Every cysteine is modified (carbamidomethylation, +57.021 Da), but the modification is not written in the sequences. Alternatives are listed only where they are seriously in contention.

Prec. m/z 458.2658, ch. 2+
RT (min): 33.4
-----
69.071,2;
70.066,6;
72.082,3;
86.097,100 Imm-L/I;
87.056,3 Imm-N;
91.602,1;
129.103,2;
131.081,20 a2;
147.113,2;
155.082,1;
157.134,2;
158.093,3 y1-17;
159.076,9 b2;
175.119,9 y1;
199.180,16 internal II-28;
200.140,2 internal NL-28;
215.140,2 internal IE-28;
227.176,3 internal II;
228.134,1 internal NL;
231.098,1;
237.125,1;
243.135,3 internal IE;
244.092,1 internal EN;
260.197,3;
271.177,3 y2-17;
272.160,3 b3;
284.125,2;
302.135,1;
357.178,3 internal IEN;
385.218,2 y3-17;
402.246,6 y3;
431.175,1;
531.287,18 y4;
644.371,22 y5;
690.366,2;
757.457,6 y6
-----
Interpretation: SAIIENLR [85%] or SALLENLR [10%]
Calculated monoisotopic mass: 914.5185 Da | Precursor mass error: -1.6 ppm | Matched intensity: 88% | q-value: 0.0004 | Neutral mass: 914.517 Da

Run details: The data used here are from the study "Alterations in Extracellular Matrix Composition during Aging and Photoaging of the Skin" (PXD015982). Organism(s): Homo sapiens. Recorded for this sample: material: skin, inner arm (sun-protected). Proteins were cut into peptides with trypsin. Data were collected on LTQ Orbitrap Velos.